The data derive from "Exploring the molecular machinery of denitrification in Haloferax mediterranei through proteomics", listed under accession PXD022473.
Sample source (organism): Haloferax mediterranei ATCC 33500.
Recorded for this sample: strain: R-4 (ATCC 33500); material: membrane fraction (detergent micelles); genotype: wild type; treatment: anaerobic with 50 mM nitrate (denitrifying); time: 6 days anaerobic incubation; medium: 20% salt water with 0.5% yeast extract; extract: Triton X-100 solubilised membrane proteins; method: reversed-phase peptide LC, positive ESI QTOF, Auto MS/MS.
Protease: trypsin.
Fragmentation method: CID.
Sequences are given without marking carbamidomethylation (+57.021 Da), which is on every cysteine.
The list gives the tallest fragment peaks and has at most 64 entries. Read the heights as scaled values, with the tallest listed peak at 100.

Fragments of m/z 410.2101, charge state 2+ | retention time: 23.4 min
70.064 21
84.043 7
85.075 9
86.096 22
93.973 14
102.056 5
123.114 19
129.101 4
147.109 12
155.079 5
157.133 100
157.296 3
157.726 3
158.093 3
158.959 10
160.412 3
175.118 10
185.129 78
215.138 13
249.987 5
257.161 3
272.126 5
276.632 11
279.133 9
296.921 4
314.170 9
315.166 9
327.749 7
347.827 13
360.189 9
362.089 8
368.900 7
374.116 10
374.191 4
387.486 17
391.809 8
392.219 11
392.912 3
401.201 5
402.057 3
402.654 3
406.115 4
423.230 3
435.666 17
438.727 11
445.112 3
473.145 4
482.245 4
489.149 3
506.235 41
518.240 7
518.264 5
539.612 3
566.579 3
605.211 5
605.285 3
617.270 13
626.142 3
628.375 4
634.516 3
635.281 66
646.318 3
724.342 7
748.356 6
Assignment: ALEAEMR, probability 85%
Modifications: none | Error: +12.2 ppm | Matched intensity: 50% | Protein: Transporter (HFX_0172, I3R103)
Ions assigned:
70.064 21 ?
84.043 7 imm. E-H2O
85.075 9 ?
86.096 22 imm. L/I
93.973 14 ?
102.056 5 imm. E
123.114 19 ?
129.101 4 ?
147.109 12 ?
155.079 5 ?
157.133 100 a2
157.296 3 ?
157.726 3 ?
158.093 3 y1-NH3
158.959 10 ?
160.412 3 ?
175.118 10 y1
185.129 78 b2
215.138 13 ?
249.987 5 ?
257.161 3 ?
272.126 5 ?
276.632 11 ?
279.133 9 ?
296.921 4 ?
314.170 9 b3
315.166 9 ?
327.749 7 ?
347.827 13 ?
360.189 9 ?
362.089 8 ?
368.900 7 ?
374.116 10 ?
374.191 4 ?
387.486 17 ?
391.809 8 ?
392.219 11 ?
392.912 3 ?
401.201 5 precursor-H2O++
402.057 3 ?
402.654 3 ?
406.115 4 ?
423.230 3 ?
435.666 17 ?
438.727 11 ?
445.112 3 ?
473.145 4 ?
482.245 4 ?
489.149 3 ?
506.235 41 y4
518.240 7 ?
518.264 5 ?
539.612 3 ?
566.579 3 ?
605.211 5 ?
605.285 3 ?
617.270 13 y5-H2O
626.142 3 ?
628.375 4 ?
634.516 3 ?
635.281 66 y5
646.318 3 ?
724.342 7 ?
748.356 6 y6